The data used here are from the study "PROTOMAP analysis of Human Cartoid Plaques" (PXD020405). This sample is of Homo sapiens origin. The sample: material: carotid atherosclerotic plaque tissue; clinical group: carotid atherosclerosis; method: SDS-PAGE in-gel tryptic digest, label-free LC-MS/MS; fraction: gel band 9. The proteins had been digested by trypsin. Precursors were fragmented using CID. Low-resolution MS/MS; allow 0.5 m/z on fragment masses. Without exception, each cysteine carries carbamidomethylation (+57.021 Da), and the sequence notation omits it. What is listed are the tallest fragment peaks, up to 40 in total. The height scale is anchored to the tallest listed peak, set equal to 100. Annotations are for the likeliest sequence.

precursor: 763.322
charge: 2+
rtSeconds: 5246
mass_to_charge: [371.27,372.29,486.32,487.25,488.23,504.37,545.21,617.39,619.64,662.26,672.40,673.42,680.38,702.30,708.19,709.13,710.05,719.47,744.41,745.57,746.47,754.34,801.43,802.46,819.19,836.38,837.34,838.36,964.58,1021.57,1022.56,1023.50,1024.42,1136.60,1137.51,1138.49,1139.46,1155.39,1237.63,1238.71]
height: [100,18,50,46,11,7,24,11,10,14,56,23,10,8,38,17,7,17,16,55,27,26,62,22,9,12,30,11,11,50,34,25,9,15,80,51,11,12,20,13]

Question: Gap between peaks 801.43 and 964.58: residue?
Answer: The separation is 163.15, consistent with tyrosine (Y) at residue mass 163.06.

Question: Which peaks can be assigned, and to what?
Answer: y3 (371.27), y4 (486.32), y5 (672.40), y6 (801.43), y7 (964.58), y8 (1021.57), y9 (1136.60), y10 (1237.63), y10^2 (619.64), b9 (1155.39), b5-17 (545.21), b7-18 (836.38), b7-17 (837.34), b9-18 (1137.51), parent-18^2 (754.34), y3 iso1 (372.29), y5 iso1 (673.42), y6 iso1 (802.46), b7-17 iso1 (838.36), y8 iso1 (1022.56), b9-18 iso1 (1138.49), y10 iso1 (1238.71)

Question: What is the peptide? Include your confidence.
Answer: QCTDGYEWDPVR, probability 99%

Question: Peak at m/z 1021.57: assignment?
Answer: The annotation at m/z 1021.57 is y8, which stands for the last 8 residues (GYEWDPVR), charge 1+.

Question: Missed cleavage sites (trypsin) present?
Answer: No missed cleavages.

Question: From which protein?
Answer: EGF-containing fibulin-like extracellular matrix protein 1 (EFEMP1, Q12805), residues 28 to 39.